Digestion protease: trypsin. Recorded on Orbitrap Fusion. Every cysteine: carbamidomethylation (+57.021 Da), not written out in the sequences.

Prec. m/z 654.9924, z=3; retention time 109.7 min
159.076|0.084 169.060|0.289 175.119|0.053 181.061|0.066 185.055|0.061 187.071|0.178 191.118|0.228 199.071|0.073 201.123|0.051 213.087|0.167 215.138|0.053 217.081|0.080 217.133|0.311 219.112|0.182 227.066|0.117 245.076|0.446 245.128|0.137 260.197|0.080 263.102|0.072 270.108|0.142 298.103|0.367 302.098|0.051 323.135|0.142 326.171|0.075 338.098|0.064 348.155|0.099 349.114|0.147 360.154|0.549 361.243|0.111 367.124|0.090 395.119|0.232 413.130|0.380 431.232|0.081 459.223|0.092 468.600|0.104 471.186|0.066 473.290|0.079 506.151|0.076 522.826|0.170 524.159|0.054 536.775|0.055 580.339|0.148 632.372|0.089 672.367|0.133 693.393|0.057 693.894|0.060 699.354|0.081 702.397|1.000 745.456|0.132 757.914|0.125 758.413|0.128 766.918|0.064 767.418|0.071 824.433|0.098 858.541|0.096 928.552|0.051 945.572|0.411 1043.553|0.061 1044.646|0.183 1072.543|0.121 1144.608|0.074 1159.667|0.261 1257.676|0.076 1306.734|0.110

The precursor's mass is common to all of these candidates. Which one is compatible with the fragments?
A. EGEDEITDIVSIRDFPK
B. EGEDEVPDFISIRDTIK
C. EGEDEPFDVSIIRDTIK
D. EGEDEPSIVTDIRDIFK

Best fit: C
Matching b and y ions: 4 for A, 10 for B, 16 for C and 5 for D.

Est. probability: 99%
Peak labels: 159.076 a2, 169.060 b2-H2O, 187.071 b2, 199.071 internal DT-H2O, 201.123 internal SI, 215.138 internal TI, 217.081 internal DT, 217.133 internal PF-CO, 227.066 internal ED-H2O, 245.076 internal ED, 245.128 internal PF, 260.197 y2, 263.102 internal FD, 298.103 b3-H2O, 302.098 internal GED, 360.154 internal PFD, 361.243 y3, 413.130 b4-H2O, 459.223 internal PFDV, 473.290 y8^2, 522.826 y9^2, 580.339 y10^2, 632.372 y5, 693.393 y12-H2O^2, 693.894 y12-H2O^2 M+1, 702.397 y12^2, 745.456 y6, 757.914 y13-H2O^2, 758.413 y13-H2O^2 M+1, 766.918 y13^2, 767.418 y13^2 M+1, 824.433 y14^2, 858.541 y7, 928.552 y8-NH3, 945.572 y8, 1044.646 y9, 1159.667 y10, 1306.734 y11